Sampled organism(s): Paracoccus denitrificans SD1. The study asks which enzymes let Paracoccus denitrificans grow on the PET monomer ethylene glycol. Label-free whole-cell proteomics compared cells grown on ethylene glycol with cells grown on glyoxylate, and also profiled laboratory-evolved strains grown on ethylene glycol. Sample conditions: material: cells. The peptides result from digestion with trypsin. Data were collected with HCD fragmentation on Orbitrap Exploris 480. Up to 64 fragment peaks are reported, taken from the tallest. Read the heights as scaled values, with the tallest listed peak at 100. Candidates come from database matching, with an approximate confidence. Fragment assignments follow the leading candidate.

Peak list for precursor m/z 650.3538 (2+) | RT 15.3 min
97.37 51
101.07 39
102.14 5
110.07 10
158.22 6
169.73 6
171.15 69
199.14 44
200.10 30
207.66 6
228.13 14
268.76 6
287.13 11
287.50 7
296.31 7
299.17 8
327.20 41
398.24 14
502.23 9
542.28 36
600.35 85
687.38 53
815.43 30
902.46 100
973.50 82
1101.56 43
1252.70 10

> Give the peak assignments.
600.35 y6, 687.38 y7 +S, 815.43 y8 +Q, 902.46 y9 +S, 973.50 y10 +A, 1101.56 y11 +Q, 199.14 b2 +VV, 327.20 b3 +Q, 398.24 b4 +A, 542.28 y11-H2O^2, 171.15 a2, 200.10 int(QA), 228.13 int(VQ), 287.13 int(QAS), 299.17 int(VQA), 101.07 Q immonium

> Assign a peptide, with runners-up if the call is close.
- VVQASQSPGAVTR - 99%